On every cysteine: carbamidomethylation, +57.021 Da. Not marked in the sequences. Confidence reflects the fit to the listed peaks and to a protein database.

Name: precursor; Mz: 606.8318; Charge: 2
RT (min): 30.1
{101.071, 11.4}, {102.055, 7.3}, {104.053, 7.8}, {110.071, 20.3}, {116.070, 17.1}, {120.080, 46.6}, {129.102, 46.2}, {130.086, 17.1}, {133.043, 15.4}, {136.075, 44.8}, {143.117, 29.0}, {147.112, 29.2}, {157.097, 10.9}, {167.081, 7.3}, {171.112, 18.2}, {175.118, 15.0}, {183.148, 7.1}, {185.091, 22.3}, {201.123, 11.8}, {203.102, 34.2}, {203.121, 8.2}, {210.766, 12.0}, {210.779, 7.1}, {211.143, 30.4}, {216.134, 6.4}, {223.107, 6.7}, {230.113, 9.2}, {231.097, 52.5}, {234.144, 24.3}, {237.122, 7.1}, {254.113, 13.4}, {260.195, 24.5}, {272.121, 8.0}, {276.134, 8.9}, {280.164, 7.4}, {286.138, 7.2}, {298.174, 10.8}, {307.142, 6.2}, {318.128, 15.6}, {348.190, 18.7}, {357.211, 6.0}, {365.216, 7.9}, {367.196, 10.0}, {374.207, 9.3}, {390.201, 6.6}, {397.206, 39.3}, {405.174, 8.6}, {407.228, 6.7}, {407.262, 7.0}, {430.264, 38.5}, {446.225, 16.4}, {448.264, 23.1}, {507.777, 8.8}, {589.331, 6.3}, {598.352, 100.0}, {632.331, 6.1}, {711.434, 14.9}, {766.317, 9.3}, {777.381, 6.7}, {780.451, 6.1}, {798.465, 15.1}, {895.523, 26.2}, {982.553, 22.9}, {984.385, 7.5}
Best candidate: TESPSLPAPVSK
Chance of being right: 90%
Alternative assignments: none in contention
Mods: none | Calculated monoisotopic mass: 1211.6398 Da | Error: +7.6 ppm | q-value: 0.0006 | Source protein: Trichohyalin-like isoform X1 (LOC116302387, A0A6P8IMB6) | Location: 835-846 | Residues whose order the peaks leave open: T1-E2, P7-A8, P9-V10
Ion assignments:
{101.071, 11.4} unassigned, {102.055, 7.3} imm E, {104.053, 7.8} unassigned, {110.071, 20.3} unassigned, {116.070, 17.1} unassigned, {120.080, 46.6} unassigned, {129.102, 46.2} y1-H2O, {130.086, 17.1} y1-NH3, {133.043, 15.4} unassigned, {136.075, 44.8} unassigned, {143.117, 29.0} unassigned, {147.112, 29.2} y1, {157.097, 10.9} unassigned, {167.081, 7.3} unassigned, {171.112, 18.2} unassigned, {175.118, 15.0} unassigned, {183.148, 7.1} unassigned, {185.091, 22.3} unassigned, {201.123, 11.8} unassigned, {203.102, 34.2} a2, {203.121, 8.2} unassigned, {210.766, 12.0} unassigned, {210.779, 7.1} unassigned, {211.143, 30.4} unassigned, {216.134, 6.4} y2-H2O, {223.107, 6.7} unassigned, {230.113, 9.2} unassigned, {231.097, 52.5} b2, {234.144, 24.3} y2, {237.122, 7.1} unassigned, {254.113, 13.4} int(SPS-H2O), {260.195, 24.5} unassigned, {272.121, 8.0} int(SPS), {276.134, 8.9} unassigned, {280.164, 7.4} int(PSL-H2O), {286.138, 7.2} unassigned, {298.174, 10.8} int(PSL), {307.142, 6.2} unassigned, {318.128, 15.6} b3, {348.190, 18.7} unassigned, {357.211, 6.0} unassigned, {365.216, 7.9} int(PAPV), {367.196, 10.0} unassigned, {374.207, 9.3} unassigned, {390.201, 6.6} unassigned, {397.206, 39.3} unassigned, {405.174, 8.6} unassigned, {407.228, 6.7} unassigned, {407.262, 7.0} unassigned, {430.264, 38.5} y4, {446.225, 16.4} unassigned, {448.264, 23.1} y9^2, {507.777, 8.8} unassigned, {589.331, 6.3} unassigned, {598.352, 100.0} y6, {632.331, 6.1} unassigned, {711.434, 14.9} y7, {766.317, 9.3} unassigned, {777.381, 6.7} unassigned, {780.451, 6.1} y8-H2O, {798.465, 15.1} y8, {895.523, 26.2} y9, {982.553, 22.9} y10, {984.385, 7.5} unassigned

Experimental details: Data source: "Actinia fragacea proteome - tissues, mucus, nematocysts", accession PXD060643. Origin (species): Actinia fragacea. The sample: extract: SDT buffer protein extract, trypsin digest. The digest was prepared with trypsin. Acquired on Q Exactive HF.